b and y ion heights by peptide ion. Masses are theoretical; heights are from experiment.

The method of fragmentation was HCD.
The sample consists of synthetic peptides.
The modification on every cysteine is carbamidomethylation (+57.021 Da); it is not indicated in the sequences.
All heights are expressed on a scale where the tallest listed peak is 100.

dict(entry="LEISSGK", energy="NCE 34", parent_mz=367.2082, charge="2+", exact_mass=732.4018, msms=[(147.113,100,"y1+"),(204.134,38,"y2+"),(243.134,8,"b2+"),(291.166,32,"y3+"),(378.198,32,"y4+"),(491.282,38,"y5+")])

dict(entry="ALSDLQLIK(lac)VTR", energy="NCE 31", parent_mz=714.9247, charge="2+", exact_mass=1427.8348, msms=[(175.119,95,"y1+"),(185.128,50,"b2+"),(272.160,23,"b3+"),(276.167,34,"y2+"),(375.235,32,"y3+"),(387.187,37,"b4+"),(465.293,6,"y7++"),(500.271,22,"b5+"),(575.351,44,"y4+"),(628.330,7,"b6+"),(688.435,52,"y5+"),(741.414,5,"b7+"),(801.519,88,"y6+"),(929.578,100,"y7+"),(1042.662,32,"y8+"),(1157.689,15,"y9+"),(1244.721,54,"y10+"),(1357.805,2,"y11+")])

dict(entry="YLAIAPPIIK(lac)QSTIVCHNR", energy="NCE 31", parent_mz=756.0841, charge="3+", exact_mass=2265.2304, msms=[(175.119,63,"y1+"),(277.155,100,"b2+"),(289.162,47,"y2+"),(348.192,83,"b3+"),(399.706,15,"y6++"),(426.221,19,"y3+"),(461.276,15,"b4+"),(493.745,9,"y8++"),(532.313,14,"b5+"),(586.251,8,"y4+"),(989.545,6,"b17++")])

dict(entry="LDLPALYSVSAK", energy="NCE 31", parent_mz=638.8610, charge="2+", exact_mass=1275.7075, msms=[(147.113,28,"y1+"),(218.150,9,"y2+"),(229.118,64,"b2+"),(305.182,17,"y3+"),(342.202,12,"b3+"),(404.250,15,"y4+"),(468.263,57,"y9++"),(491.282,16,"y5+"),(524.805,6,"y10++"),(623.376,2,"b6+"),(654.346,32,"y6+"),(767.430,40,"y7+"),(838.467,36,"y8+"),(935.520,100,"y9+"),(1048.604,11,"y10+"),(1059.572,1,"b10+"),(1130.609,1,"b11+"),(1163.631,10,"y11+")])

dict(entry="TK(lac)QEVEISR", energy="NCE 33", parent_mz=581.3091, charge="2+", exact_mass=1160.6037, msms=[(175.119,14,"y1+"),(262.151,8,"y2+"),(302.171,29,"b2+"),(302.177,29,"y5++"),(375.235,9,"y3+"),(430.230,6,"b3+"),(504.278,16,"y4+"),(530.785,6,"y8++"),(559.272,3,"b4+"),(603.346,21,"y5+"),(658.341,1,"b5+"),(732.389,39,"y6+"),(860.447,100,"y7+"),(1060.563,4,"y8+")])

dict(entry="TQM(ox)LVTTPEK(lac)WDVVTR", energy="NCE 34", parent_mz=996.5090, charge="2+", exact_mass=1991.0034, msms=[(175.119,100,"y1+"),(230.114,22,"b2+"),(377.149,34,"b3+"),(1201.621,64,"y9+"),(1403.688,86,"b11+"),(1403.717,86,"y11+")])

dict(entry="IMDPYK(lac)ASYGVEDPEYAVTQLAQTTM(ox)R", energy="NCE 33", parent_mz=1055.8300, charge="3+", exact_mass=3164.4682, msms=[(175.119,48,"y1+"),(212.105,11,"y3++"),(245.132,6,"b2+"),(322.154,11,"y2+"),(360.159,20,"b3+"),(362.176,9,"y6++"),(423.202,21,"y3+"),(457.212,9,"b4+"),(524.250,41,"y4+"),(533.271,22,"y9++"),(620.275,17,"b5+"),(652.308,50,"y5+"),(723.345,100,"y6+"),(820.391,65,"b6+"),(836.429,75,"y7+"),(891.428,68,"b7+"),(964.488,38,"y8+"),(978.460,17,"b8+"),(1065.536,100,"y9+"),(1141.523,18,"b9+"),(1164.604,34,"y10+"),(1198.545,20,"b10+"),(1235.641,25,"y11+"),(1297.613,14,"b11+"),(1398.705,16,"y12+"),(1426.656,14,"b12+"),(1541.683,15,"b13+"),(1624.800,14,"y14+")])

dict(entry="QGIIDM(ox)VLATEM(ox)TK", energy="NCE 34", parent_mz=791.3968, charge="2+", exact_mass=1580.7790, msms=[(147.113,7,"y1+"),(186.087,5,"b2+"),(248.160,3,"y2+"),(299.171,13,"b3+"),(412.255,13,"b4+"),(1058.555,100,"b10+")])

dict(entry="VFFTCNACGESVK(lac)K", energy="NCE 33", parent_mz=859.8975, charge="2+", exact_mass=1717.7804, msms=[(147.113,32,"y1+"),(247.144,100,"b2+"),(347.229,66,"y2+"),(394.213,15,"b3+"),(446.297,15,"y3+"),(533.329,32,"y4+"),(662.372,13,"y5+"),(719.393,46,"y6+")])

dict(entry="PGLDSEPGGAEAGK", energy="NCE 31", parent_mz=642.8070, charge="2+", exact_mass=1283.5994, msms=[(147.113,88,"y1+"),(155.081,100,"b2+"),(204.134,15,"y2+"),(268.166,39,"b3+"),(275.171,39,"y3+"),(383.193,55,"b4+"),(404.214,6,"y4+"),(470.225,10,"b5+"),(475.251,3,"y5+"),(532.273,3,"y6+"),(599.267,16,"b6+"),(686.347,92,"y8+"),(696.320,8,"b7+"),(810.363,1,"b9+"),(815.389,8,"y9+"),(902.421,16,"y10+"),(1010.443,1,"b11+"),(1017.448,34,"y11+"),(1081.480,2,"b12+"),(1130.532,7,"y12+"),(1187.554,3,"y13+")])

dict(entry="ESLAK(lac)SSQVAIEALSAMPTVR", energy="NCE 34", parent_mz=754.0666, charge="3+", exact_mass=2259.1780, msms=[(175.119,25,"y1+"),(217.082,3,"b2+"),(302.168,2,"y5++"),(330.166,7,"b3+"),(375.235,2,"y3+"),(401.203,8,"b4+"),(452.225,3,"b8++"),(472.288,51,"y4+"),(501.759,14,"b9++"),(537.277,21,"b10++"),(537.784,9,"y10++"),(593.819,8,"b11++"),(594.326,4,"y11++"),(601.319,11,"b5+"),(603.328,40,"y5+"),(658.341,4,"b12++"),(674.365,61,"y6+"),(688.351,5,"b6+"),(761.397,100,"y7+"),(874.482,36,"y8+"),(903.442,17,"b8+"),(945.519,32,"y9+"),(1002.510,14,"b9+"),(1073.547,29,"b10+"),(1074.561,47,"y10+"),(1186.631,7,"b11+"),(1187.645,13,"y11+"),(1258.682,5,"y12+"),(1357.751,2,"y13+")])

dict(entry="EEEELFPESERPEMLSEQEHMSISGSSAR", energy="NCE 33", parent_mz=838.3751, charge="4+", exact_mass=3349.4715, msms=[(175.119,5,"y1+"),(246.156,1,"y2+"),(259.092,38,"b2+"),(333.188,1,"y3+"),(388.135,8,"b3+"),(477.242,5,"y5+"),(516.748,15,"y10++"),(517.178,6,"b4+"),(564.274,15,"y6+"),(581.269,3,"y11++"),(630.262,2,"b5+"),(645.299,2,"y12++"),(677.358,8,"y7+"),(709.820,3,"y13++"),(711.333,2,"y19+++"),(753.336,4,"y14++"),(754.348,2,"y20+++"),(764.390,42,"y8+"),(783.358,7,"y21+++"),(809.878,1,"y15++"),(826.373,11,"y22+++"),(858.724,100,"y23+++"),(875.398,3,"y16++"),(895.430,30,"y9+"),(907.746,42,"y24+++"),(945.441,13,"y25+++"),(988.446,9,"y18++"),(988.455,9,"y26+++"),(1031.452,5,"b17++"),(1031.469,5,"y27+++"),(1032.489,16,"y10+"),(1059.461,1,"b28+++"),(1066.497,2,"y19++"),(1161.532,6,"y11+"),(1174.534,3,"y21++"),(1239.055,2,"y22++"),(1287.582,17,"y23++"),(1289.590,4,"y12+"),(1361.116,2,"y24++"),(1418.633,1,"y13+"),(1505.665,2,"y14+")])

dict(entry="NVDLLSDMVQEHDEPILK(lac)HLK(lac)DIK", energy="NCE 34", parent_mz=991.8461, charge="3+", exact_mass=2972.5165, msms=[(147.113,22,"y1+"),(214.119,86,"b2+"),(260.197,26,"y2+"),(329.146,100,"b3+"),(375.224,10,"y3+"),(442.230,27,"b4+"),(555.314,7,"b5+"),(575.340,27,"y4+"),(688.424,14,"y5+"),(825.483,34,"y6+"),(865.478,7,"y13++"),(1025.599,14,"y7+"),(1043.563,7,"y16++"),(1109.083,9,"y17++"),(1138.683,12,"y8+"),(1210.112,24,"y19++"),(1266.654,22,"y20++"),(1323.196,9,"y21++"),(1348.820,35,"y10+"),(1380.710,19,"y22++"),(1477.862,17,"y11+"),(1592.889,14,"y12+"),(1729.948,9,"y13+")])